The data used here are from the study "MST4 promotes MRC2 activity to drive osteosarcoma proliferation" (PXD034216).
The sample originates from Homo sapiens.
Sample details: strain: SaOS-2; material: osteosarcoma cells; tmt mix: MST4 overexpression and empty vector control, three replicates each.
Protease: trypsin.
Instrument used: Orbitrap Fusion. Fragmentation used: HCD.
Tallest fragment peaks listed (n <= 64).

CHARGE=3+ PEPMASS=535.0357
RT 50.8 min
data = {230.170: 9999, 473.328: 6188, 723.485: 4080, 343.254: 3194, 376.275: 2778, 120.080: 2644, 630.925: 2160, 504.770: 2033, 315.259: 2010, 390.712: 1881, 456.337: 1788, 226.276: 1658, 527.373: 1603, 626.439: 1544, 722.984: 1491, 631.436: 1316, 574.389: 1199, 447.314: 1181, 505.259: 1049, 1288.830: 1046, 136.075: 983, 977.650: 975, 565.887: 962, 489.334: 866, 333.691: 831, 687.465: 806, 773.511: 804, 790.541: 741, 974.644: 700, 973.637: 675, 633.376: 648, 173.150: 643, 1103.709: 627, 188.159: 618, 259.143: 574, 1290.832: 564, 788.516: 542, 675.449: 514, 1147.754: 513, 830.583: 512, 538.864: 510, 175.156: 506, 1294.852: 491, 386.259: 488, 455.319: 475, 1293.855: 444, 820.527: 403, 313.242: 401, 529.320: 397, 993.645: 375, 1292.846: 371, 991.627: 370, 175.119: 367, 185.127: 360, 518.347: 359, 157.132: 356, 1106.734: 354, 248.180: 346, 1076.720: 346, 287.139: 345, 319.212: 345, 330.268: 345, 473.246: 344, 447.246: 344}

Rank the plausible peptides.
(tmt)-IIAVFK(tmt)PK(tmt) (99%)

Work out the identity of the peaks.
mz,ion
376.275,y1
473.328,y2
830.583,y3
977.650,y4
489.334,y4 2+
1076.720,y5
538.864,y5 2+
1147.754,y6
574.389,y6 2+
630.925,y7 2+
343.254,b1
456.337,b2
527.373,b3
626.439,b4
773.511,b5
565.887,b6 2+
455.319,y2-H2O
315.259,a1
157.132,int(IA-CO)
185.127,int(IA)
120.080,imm(F)
230.170,tag ion

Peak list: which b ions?
b1, b2, b3, b4, b5 and b6.

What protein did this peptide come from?
Phosphatidylinositol 4-kinase type 2-alpha (PI4K2A, Q9BTU6), residues 147 to 154.